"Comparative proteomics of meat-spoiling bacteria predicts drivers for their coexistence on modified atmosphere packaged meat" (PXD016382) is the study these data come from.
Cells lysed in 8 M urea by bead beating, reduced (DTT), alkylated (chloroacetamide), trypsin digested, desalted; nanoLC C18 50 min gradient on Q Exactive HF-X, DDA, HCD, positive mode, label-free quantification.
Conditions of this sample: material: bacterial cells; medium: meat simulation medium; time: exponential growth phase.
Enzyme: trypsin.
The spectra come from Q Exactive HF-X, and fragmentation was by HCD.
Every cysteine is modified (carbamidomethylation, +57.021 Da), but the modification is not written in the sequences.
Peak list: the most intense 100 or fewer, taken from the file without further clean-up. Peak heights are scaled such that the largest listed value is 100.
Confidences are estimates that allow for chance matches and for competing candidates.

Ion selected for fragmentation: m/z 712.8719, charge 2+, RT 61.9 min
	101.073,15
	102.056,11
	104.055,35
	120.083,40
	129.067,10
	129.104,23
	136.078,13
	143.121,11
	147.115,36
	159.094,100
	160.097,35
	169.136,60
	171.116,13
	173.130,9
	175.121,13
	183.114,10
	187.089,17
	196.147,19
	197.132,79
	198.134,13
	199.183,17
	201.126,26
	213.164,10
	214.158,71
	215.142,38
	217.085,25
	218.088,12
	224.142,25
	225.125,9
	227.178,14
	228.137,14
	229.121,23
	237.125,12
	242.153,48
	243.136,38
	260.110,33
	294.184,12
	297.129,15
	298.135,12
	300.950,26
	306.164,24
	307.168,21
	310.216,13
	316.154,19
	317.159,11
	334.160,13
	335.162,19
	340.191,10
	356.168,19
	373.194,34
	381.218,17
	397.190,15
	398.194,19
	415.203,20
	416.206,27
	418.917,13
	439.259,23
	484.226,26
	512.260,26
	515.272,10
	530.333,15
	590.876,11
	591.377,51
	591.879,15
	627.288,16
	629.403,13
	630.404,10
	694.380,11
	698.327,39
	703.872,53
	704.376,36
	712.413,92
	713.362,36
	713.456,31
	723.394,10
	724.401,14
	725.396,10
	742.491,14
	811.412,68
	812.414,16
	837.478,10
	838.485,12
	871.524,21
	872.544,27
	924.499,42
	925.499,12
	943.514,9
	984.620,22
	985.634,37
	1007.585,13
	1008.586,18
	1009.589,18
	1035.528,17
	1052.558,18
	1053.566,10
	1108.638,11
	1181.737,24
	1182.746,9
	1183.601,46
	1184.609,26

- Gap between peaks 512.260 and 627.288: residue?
  The peaks are 115.028 apart, matching aspartate (D) with residue mass 115.027.

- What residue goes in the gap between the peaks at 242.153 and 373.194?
  Taking the difference yields 131.041, in agreement with methionine (M), residue mass 131.040.

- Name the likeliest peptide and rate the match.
  QIMQIIADMSFK
How sure: 0.90

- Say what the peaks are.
  214.16 a2, 811.41 y7, 703.87 precursor-H2O 2+, 242.15 b2, 1183.60 y10, 924.50 y8, 120.08 imm F, 698.33 y6, 704.38 precursor-H2O 2+ isotope, 147.12 y1, 104.06 imm M, 373.19 b3, 484.23 b4-NH3, 1184.61 y10 isotope, 512.26 y4, 224.14 b2-H2O, 129.10 y1-H2O, 356.17 b3-NH3, 1052.56 y9, 381.22 y3, 1035.53 y9-NH3, 627.29 y5, 812.41 y7 isotope, 101.07 a1, 294.18 y2, 925.50 y8 isotope, 1053.57 y9 isotope, 225.13 b2-NH3
Probable co-eluting peptide: IEPVIEIVALAQK, charge 2, m/z 711.94; its peaks: 243.14 b2, 340.19 b3, 439.26 b4, 530.33 y5, 629.40 y6, 742.49 y7, 984.62 y9